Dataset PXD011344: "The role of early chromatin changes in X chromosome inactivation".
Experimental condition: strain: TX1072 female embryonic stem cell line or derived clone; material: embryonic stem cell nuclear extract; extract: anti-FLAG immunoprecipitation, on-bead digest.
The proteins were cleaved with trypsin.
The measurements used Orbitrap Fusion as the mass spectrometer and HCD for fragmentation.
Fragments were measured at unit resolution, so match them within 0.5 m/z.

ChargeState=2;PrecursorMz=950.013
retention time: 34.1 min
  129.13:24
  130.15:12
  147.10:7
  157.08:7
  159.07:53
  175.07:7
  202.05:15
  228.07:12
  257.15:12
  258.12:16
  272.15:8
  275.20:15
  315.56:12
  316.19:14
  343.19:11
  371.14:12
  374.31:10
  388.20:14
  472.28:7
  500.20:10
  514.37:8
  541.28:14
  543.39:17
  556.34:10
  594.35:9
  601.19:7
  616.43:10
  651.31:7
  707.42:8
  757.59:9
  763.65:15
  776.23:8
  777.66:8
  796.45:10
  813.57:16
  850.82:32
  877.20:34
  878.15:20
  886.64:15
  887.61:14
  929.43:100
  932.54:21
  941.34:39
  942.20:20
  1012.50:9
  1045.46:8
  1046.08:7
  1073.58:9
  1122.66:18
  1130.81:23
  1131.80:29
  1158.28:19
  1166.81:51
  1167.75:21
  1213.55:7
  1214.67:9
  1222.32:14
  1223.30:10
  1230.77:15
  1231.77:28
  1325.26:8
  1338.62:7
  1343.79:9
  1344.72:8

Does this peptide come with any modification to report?
No, none to report.

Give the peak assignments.
941.34: parent-H2O++ | 877.20: b16++ | 850.82: y15++ | 129.13: y1-H2O | 258.12: y2-NH3 | 763.65: b14++ | 275.20: y2 | 257.15: b3 | 556.34: b6 | 616.43: y5 | 374.31: y3 | 1343.79: y11 | 1012.50: b10 | 757.59: y13++ | 1214.67: y10 | 1344.72: y11 M+1 | 147.10: y1

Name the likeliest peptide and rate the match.
AKGEGIEVLDRDIEVQK
P(correct): 99%
Close rivals: -

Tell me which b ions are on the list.
b3, b6, b10, b14 and b16.